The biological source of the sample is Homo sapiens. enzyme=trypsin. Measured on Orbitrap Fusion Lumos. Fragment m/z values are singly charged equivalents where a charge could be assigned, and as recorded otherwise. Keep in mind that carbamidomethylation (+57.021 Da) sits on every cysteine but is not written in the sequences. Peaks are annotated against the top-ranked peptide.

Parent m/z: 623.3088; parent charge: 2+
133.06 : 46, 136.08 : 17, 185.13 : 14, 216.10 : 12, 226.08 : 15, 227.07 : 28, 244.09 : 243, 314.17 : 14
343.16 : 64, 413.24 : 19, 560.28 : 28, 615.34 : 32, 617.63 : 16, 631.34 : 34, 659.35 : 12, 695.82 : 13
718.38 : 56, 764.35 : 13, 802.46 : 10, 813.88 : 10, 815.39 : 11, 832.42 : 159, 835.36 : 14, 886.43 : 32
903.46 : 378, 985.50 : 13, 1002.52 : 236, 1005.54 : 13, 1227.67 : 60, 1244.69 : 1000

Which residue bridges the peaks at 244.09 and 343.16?
Spacing 99.07 -> valine (V), residue mass 99.07.

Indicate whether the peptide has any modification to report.
Yes. Reportable: a heavy SILAC label on R11.

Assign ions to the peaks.
- y1, 185.13
- y2, 314.17
- y3, 413.24
- y5, 631.34
- y6, 718.38
- y7, 832.42
- y8, 903.46
- y9, 1002.52
- b2, 244.09
- b3, 343.16
- y7-NH3, 815.39
- y8-NH3, 886.43
- y9-NH3, 985.50
- b2-H2O, 226.08
- b2-NH3, 227.07
- a2, 216.10

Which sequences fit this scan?
DQVANSAFVER[Label:13C(6)15N(4)]
Assignment confidence: 0.99
Could also be: none close

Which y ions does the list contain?
y1, y2, y3, y5, y6, y7, y8 and y9.

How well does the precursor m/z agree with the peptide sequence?
Referenced to the computed m/z of 623.3085, the error is +0.5 ppm.

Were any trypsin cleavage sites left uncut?
It has none.